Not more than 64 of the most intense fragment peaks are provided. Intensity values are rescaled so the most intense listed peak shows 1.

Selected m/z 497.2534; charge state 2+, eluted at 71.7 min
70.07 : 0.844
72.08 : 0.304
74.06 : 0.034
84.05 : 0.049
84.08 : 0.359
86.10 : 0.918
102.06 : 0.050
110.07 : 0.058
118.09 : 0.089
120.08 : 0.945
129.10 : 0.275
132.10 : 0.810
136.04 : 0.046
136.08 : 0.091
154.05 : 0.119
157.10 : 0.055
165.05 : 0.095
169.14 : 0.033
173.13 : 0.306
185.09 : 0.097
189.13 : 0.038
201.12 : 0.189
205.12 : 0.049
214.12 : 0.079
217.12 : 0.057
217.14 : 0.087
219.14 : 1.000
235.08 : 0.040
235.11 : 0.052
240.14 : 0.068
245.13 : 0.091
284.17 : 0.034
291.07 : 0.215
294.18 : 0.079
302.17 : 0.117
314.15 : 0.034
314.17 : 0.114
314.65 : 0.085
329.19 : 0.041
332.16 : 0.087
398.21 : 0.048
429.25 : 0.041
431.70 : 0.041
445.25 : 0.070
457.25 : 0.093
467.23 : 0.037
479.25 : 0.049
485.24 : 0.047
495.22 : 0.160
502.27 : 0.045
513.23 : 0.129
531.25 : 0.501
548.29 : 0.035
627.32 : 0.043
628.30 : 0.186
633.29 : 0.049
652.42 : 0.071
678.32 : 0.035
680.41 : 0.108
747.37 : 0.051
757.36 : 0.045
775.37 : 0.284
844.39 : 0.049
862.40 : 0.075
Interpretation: KEASDPFSL (very strong)
Modifications: none
Molecular formula: C44H68N10O16
Precursor mass error: +10.8 ppm
Backbone bonds with an ion: 5 of 8
Observed mass: 992.492 Da
Identified fragments:
70.07 : 0.844 P immonium
72.08 : 0.304 ?
74.06 : 0.034 ?
84.05 : 0.049 E-H2O immonium
84.08 : 0.359 K-NH3 immonium
86.10 : 0.918 L/I immonium
102.06 : 0.050 E immonium
110.07 : 0.058 ?
118.09 : 0.089 ?
120.08 : 0.945 F immonium
129.10 : 0.275 ?
132.10 : 0.810 y(1)
136.04 : 0.046 ?
136.08 : 0.091 ?
154.05 : 0.119 ?
157.10 : 0.055 ?
165.05 : 0.095 ?
169.14 : 0.033 ?
173.13 : 0.306 ?
185.09 : 0.097 ?
189.13 : 0.038 ?
201.12 : 0.189 y(2)-H2O
205.12 : 0.049 ?
214.12 : 0.079 ?
217.12 : 0.057 ?
217.14 : 0.087 internal-PF-CO
219.14 : 1.000 y(2)
235.08 : 0.040 ?
235.11 : 0.052 internal-FS
240.14 : 0.068 b(2)-H2O
245.13 : 0.091 internal-PF
284.17 : 0.034 ?
291.07 : 0.215 ?
294.18 : 0.079 ?
302.17 : 0.117 ?
314.15 : 0.034 internal-PFS-H2O
314.17 : 0.114 ?
314.65 : 0.085 b(6)++
329.19 : 0.041 b(3)
332.16 : 0.087 internal-PFS
398.21 : 0.048 b(4)-H2O
429.25 : 0.041 ?
431.70 : 0.041 b(8)++
445.25 : 0.070 y(4)-H2O
457.25 : 0.093 ?
467.23 : 0.037 ?
479.25 : 0.049 ?
485.24 : 0.047 ?
495.22 : 0.160 ?
502.27 : 0.045 ?
513.23 : 0.129 b(5)-H2O
531.25 : 0.501 b(5)
548.29 : 0.035 ?
627.32 : 0.043 ?
628.30 : 0.186 b(6)
633.29 : 0.049 ?
652.42 : 0.071 ?
678.32 : 0.035 ?
680.41 : 0.108 ?
747.37 : 0.051 a(7)
757.36 : 0.045 b(7)-H2O
775.37 : 0.284 b(7)
844.39 : 0.049 b(8)-H2O
862.40 : 0.075 b(8)

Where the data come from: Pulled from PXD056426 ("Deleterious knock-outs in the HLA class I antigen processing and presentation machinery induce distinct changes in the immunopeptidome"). The sample was prepared from Homo sapiens. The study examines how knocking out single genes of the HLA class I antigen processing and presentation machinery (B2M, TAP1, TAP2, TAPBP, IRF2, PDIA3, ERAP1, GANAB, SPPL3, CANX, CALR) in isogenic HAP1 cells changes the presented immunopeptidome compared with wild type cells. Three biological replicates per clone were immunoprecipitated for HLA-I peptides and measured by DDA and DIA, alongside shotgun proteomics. No digest: the peptides were measured without adding a protease. Instrument used: Q Exactive HF. Fragmentation used: HCD.